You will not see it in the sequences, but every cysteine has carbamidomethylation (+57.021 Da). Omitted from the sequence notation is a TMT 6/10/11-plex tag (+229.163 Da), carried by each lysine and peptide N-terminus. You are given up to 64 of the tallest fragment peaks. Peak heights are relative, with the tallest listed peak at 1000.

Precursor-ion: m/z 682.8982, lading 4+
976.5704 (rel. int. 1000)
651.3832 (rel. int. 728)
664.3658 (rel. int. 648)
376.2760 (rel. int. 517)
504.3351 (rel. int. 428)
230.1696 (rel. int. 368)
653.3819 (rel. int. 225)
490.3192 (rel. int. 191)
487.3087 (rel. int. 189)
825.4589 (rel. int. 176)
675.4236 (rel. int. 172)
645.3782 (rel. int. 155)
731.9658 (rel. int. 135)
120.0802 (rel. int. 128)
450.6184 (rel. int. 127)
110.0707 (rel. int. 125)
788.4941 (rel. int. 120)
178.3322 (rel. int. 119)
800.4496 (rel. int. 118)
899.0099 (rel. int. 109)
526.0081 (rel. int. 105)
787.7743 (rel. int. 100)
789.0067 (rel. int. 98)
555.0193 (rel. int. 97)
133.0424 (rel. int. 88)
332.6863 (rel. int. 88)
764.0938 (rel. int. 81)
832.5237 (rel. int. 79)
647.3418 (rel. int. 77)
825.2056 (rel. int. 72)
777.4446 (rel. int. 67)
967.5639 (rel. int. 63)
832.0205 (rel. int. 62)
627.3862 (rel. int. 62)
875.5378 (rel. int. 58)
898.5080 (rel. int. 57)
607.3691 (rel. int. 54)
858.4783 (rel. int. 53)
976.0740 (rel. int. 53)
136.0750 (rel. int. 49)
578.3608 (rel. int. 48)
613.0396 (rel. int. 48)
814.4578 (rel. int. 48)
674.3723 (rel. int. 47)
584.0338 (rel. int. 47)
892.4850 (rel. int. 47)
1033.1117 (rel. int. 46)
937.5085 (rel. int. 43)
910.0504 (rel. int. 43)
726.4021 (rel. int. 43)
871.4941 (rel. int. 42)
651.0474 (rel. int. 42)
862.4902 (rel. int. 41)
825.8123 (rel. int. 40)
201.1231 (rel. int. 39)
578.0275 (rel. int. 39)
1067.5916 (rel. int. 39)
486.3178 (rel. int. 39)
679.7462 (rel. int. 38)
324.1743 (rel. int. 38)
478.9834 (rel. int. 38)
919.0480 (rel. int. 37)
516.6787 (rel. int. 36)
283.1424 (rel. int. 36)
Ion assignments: 376.2760 is y1; 504.3351 is y2; 664.3658 is y3; 332.6863 is y3^2; 777.4446 is y4; 892.4850 is y5; 675.4236 is b5^2; 450.6184 is b5^3; 731.9658 is b6^2; 526.0081 is b7^3; 832.0205 is b8^2; 555.0193 is b8^3; 875.5378 is b9^2; 584.0338 is b9^3; 919.0480 is b10^2; 613.0396 is b10^3; 976.5704 is b11^2; 651.3832 is b11^3; 1033.1117 is b12^2; 487.3087 is y2-17; 647.3418 is y3-17; 324.1743 is y3-17^2; 910.0504 is b10-18^2; 967.5639 is b11-18^2; 201.1231 is int LS; 120.0802 is Imm-F; 133.0424 is Imm-C(cam); 230.1696 is cleaved tag; 832.5237 is b8^2 13C
Matches:
1. FKKEEILSSSDICQK: 0.99
Modifications: only the fixed ones
Calculated monoisotopic mass: 2727.5652 Da
Error: -0.6 ppm
Explained intensity: 68%
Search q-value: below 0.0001
Neutral mass: 2727.564 Da
Stretches of unproven order: F1-E5

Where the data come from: The sample originates from Homo sapiens. Conditions of this sample: material: cultured cells. The peptides come from proteins digested with trypsin. MS2 spectra: HCD, acquired on Orbitrap Fusion Lumos.